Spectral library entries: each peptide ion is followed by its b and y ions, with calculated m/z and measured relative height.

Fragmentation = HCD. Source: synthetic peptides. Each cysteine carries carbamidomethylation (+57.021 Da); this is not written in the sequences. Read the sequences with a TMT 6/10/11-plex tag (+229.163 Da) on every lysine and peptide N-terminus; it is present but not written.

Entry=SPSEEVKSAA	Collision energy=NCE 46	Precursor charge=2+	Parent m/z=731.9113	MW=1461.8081
317.202  849 b1
501.287  160 b3
605.382  509 y4
608.353  100 b7 2+
630.330  460 b4
704.450  240 y5
759.372  999 b5
833.493  110 y6
858.441  250 b6
962.536  80 y7
1049.568  90 y8
1146.620  260 y9

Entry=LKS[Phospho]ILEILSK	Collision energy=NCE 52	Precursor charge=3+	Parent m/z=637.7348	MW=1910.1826
343.254  829 b1
350.760  450 b2 2+
376.276  709 y1
463.308  999 y2
576.392  509 y3
689.476  150 y4
700.512  220 b2

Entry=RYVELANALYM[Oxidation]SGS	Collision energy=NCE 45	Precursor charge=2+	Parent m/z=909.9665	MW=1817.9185
106.050  30 y1
163.071  40 y2
250.103  20 y3
386.271  160 b1
538.309  999 b7 2+
549.335  40 b2
573.827  230 b8 2+
648.403  40 b3
777.446  210 b4
890.530  80 b5
961.567  100 b6
1075.610  180 b7
1146.647  70 b8
1259.731  20 b9

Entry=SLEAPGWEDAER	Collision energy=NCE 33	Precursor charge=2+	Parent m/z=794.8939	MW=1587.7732
175.119  689 y1
304.162  40 y2
317.202  400 b1
375.199  989 y3
430.286  250 b2
490.226  260 y4
559.329  999 b3
619.268  40 y5
630.366  989 b4
727.419  20 b5
784.440  260 b6
805.348  40 y6
862.369  90 y7
959.422  669 y8
970.520  130 b7
1030.459  460 y9
1099.562  160 b8
1159.501  240 y10
1214.589  360 b9
1272.585  210 y11
1285.626  50 b10
1414.669  170 b11

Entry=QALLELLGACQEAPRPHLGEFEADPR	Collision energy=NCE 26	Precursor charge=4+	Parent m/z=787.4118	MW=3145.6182
175.119  12 y1
272.172  999 y2
542.350  49 b3
655.434  49 b4
670.315  24 y17 3+
705.384  12 b17 3+
713.001  24 y19 3+
743.079  12 b18 3+
750.696  24 y20 3+
760.884  61 y13 2+
784.477  207 b5
796.402  49 y14 2+
805.100  24 b20 3+
854.123  12 b21 3+
860.924  61 y15 2+
897.137  24 b22 3+
897.561  171 b6
920.411  12 y8
924.953  61 y16 2+
940.517  12 b15 2+
959.159  877 b24 3+
1004.968  97 y17 2+
1010.645  73 b7
1040.487  49 y18 2+
1057.573  12 b17 2+
1067.666  24 b8
1068.998  244 y19 2+
1125.540  49 y20 2+
1138.703  37 b9